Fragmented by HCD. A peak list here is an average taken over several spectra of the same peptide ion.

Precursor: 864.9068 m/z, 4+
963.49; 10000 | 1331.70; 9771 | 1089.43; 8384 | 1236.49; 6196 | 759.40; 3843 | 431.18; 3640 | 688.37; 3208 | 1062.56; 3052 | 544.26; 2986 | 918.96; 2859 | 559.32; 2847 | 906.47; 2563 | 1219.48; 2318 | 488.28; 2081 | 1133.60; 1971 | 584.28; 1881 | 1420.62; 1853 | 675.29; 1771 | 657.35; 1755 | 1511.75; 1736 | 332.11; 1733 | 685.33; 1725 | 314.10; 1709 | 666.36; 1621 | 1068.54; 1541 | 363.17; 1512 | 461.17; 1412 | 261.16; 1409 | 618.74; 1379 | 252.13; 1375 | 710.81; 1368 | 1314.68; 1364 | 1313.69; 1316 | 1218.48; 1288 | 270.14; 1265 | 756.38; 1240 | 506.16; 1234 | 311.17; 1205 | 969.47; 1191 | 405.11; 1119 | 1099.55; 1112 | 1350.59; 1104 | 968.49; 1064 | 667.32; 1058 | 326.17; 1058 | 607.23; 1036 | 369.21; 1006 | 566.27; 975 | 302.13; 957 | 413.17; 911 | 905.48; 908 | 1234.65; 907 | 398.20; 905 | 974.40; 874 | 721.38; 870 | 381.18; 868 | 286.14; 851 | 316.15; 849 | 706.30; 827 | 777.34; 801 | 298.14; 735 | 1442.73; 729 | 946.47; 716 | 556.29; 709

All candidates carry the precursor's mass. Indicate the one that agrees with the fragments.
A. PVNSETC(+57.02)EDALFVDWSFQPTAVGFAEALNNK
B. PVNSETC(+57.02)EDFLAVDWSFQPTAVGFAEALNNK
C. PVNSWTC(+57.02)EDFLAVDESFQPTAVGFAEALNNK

C.

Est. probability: 0.99
Fragment matches: {"252.13": "int. PTA-H2O", "261.16": "y2", "270.14": "int. PTA", "286.14": "int. AVD", "311.17": "b3", "314.10": "int. DES-H2O", "332.11": "int. DES", "363.17": "int. SFQ", "369.21": "int. PTAV", "381.18": "b4-NH3", "398.20": "b4", "405.11": "int. C(+57.02)ED", "431.18": "int. VDES", "488.28": "y4", "506.16": "int. TC(+57.02)ED", "556.29": "a5", "559.32": "y5", "566.27": "b5-H2O", "584.28": "b5", "657.35": "y13-H2O++", "666.36": "y13++", "667.32": "b6-H2O", "685.33": "b6", "688.37": "y6", "721.38": "y14-H2O++", "759.40": "y7", "906.47": "y8", "946.47": "y9-NH3", "963.49": "y9", "969.47": "y18++", "974.40": "b8", "1062.56": "y10", "1089.43": "b9", "1133.60": "y11", "1218.48": "b10-H2O", "1219.48": "b10-NH3", "1234.65": "y12", "1313.69": "y13-H2O", "1314.68": "y13-H2O iso1", "1331.70": "y13", "1420.62": "b12", "1442.73": "y14-NH3"}